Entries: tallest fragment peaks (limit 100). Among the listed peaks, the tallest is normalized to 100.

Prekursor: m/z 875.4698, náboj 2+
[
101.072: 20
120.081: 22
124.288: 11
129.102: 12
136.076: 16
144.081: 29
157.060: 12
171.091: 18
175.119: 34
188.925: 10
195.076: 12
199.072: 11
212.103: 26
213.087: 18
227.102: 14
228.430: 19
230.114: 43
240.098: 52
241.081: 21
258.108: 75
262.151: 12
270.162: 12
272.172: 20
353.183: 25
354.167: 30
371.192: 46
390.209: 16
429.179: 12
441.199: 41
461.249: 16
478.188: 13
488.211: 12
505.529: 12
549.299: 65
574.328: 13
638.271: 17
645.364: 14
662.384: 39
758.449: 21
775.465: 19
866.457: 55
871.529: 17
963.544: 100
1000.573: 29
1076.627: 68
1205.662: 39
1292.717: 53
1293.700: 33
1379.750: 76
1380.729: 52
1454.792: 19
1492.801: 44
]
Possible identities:
- QELSSELSTLLSSLSR | 90%
Modifications: none
Molecular formula: C73H128N20O29
Calculated mass: 1748.9156 Da
Precursor mass error: +5.4 ppm
Explained intensity: 62%
Cleavages seen: 11 of 15
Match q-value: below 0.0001
Source protein: Nucleoporin NUP188 (NUP188, Q5SRE5)
Protein's organism: Homo sapiens
Stretches of unproven order: Q1-E2, S8-T9, S12-L14
Assigned peaks:
mz,ion
175.119,y1
262.151,y2
549.299,y5
662.384,y6
775.465,y7
963.544,y9
1076.627,y10
1205.662,y11
1292.717,y12
1379.750,y13
258.108,b2
371.192,b3
758.449,y7-NH3
240.098,b2-H2O
241.081,b2-NH3
353.183,b3-H2O
354.167,b3-NH3
441.199,b4-NH3
101.072,a1
230.114,a2
866.457,precursor-H2O 2+

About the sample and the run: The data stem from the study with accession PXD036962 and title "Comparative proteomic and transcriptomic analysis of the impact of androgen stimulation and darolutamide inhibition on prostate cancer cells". Material from Homo sapiens was analysed. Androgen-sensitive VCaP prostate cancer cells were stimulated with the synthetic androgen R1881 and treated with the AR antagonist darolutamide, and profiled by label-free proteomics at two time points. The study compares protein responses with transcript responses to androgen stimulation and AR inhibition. Sample conditions: strain: VCaP; material: prostate cancer cell line. For digestion, trypsin was used. Measured on Q Exactive Plus (HCD).